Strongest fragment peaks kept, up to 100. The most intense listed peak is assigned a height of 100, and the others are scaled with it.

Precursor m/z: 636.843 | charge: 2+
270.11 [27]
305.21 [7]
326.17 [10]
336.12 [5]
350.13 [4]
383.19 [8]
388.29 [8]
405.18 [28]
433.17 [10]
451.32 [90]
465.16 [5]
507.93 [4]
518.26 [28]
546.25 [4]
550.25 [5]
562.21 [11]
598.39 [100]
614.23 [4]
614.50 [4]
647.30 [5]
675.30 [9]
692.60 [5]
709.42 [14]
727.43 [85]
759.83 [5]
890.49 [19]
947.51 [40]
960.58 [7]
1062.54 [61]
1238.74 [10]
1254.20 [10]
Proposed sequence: LPDGYEFK[TMTpro]
Estimated confidence: very strong
Molecular formula: C54[13C]7H90N10[15N]2O17
Theoretical neutral mass: 1271.6722 Da
Share of listed intensity explained: 86%
Bond coverage: 6 of 7
Precursor neutral mass: 1271.671 Da
Labelled peaks: int PDG 270.11, intact tag 305.21, b3 326.17, int DGY 336.12, int GYE 350.13, b4 383.19, int PDGY 433.17, y1 451.32, int DGYE 465.16, a5 518.26, b5 546.25, int PDGYE 562.21, y2 598.39, a6 647.30, b6 675.30, y3-H2O 709.42, y3 727.43, y4 890.49, y5 947.51, y6 1062.54

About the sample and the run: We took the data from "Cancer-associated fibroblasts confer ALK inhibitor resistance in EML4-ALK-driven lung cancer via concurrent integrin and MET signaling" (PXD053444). Sample origin: Homo sapiens. Sample conditions: run type: fraction series; extract: whole proteome (no phospho-enrichment); tmt channels: vehicle (DMSO) or ALK inhibitor (AL1), monoculture or coculture with fibroblasts, 4 replicates each; fraction: 07. Enzyme: trypsin. The instrument used was Q Exactive.